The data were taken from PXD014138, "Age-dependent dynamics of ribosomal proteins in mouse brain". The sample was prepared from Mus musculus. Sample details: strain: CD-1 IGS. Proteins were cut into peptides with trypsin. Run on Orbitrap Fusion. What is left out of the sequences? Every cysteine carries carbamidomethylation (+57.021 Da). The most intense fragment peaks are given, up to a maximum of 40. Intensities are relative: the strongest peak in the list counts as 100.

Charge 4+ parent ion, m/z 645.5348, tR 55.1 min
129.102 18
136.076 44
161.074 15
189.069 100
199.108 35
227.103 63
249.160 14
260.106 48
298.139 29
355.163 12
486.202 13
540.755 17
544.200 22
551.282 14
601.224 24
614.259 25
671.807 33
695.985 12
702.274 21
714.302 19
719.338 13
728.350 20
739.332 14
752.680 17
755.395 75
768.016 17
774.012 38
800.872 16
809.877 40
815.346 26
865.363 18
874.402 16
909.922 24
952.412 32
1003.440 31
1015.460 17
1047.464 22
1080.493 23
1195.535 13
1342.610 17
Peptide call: MGAPEAGM[Oxidation]AEYLFDKHTLGHGDES
Chance of being right: 0.99
Calculated mass: 2578.1104 Da | Mass error: -0.1 ppm | Share of listed intensity explained: 79% | Cleavages seen: 16 of 23 | From protein: Ferritin heavy chain (Fth1, P09528) | Location: 159-182 | Taxon: Mus musculus | Residues the ladder does not order: M1-G2, P4-E5, A6-G7, H20-S24
Annotated peaks:
136.076,imm Y
161.074,a2
189.069,b2
199.108,internal PE-CO
227.103,internal PE
260.106,b3
298.139,internal APE
355.163,internal GAPE
486.202,b5
540.755,y10++
544.200,y5
601.224,y6
614.259,b7
671.807,y12++
714.302,y7
719.338,y13-H2O++
728.350,y13++
774.012,y21+++
800.872,y14-H2O++
809.877,y14++
815.346,y8
874.402,y15++
909.922,y16++
952.412,y9
1003.440,y18-NH3++
1015.460,y19-CH4SO++
1047.464,y19++
1080.493,y10
1195.535,y11
1342.610,y12